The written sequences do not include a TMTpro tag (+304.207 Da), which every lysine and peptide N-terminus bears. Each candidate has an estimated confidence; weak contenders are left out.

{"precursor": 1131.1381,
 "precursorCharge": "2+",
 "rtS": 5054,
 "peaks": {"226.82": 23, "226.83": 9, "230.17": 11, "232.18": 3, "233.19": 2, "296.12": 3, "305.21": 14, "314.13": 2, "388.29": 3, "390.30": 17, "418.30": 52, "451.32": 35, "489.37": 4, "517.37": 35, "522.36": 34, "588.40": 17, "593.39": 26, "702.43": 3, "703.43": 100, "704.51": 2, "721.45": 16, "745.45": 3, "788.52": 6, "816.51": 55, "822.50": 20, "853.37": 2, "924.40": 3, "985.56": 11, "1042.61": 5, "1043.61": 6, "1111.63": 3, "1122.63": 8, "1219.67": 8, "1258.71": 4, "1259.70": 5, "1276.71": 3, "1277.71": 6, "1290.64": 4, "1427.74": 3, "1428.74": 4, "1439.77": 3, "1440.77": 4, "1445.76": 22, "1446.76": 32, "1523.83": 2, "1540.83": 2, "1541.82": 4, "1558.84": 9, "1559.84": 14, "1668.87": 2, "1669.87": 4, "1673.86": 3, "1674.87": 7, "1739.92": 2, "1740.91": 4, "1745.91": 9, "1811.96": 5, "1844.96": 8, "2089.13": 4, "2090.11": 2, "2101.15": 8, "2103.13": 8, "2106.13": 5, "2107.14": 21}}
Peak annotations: y1 +K 451.32, y2 +A 522.36, y3 +A 593.39, y4 +Q 721.45, y5 +T 822.50, y6 +Y 985.56, y8 +SF 1219.67, y10 +PE 1445.76, y11 +L 1558.84, y12 +D 1673.86, b1 +L 418.30, b2 +V 517.37, b3 +A 588.40, b4 +D 703.43, b5 +L 816.51, b7 +PE 1042.61, b9 +SF 1276.71, b10 +Y 1439.77, b11 +T 1540.83, b12 +Q 1668.87, b13 +A 1739.92, y10-H2O 1427.74, y10-NH3 1428.74, y11-NH3 1541.82, b8-H2O 1111.63, b9-H2O 1258.71, a1 390.30, a2 489.37, a5 788.52, precursor-NH3++ 1122.63, internal PES-H2O 296.12, internal PES 314.13, intact tag 305.21, b7 isotope 1043.61, b9-H2O isotope 1259.70, b10 isotope 1440.77, y10 isotope 1446.76, y11 isotope 1559.84, b12 isotope 1669.87
Sequence: LVADLPESFYTQAAK [0.99]
Modified residues: only the fixed ones; Chemical formula: C92[13C]14H167N19[15N]4O30; Precursor mass error: +0.7 ppm; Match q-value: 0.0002; Precursor neutral mass: 2260.262 Da

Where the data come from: Enzyme: trypsin. Instrument of acquisition: Orbitrap Fusion Lumos.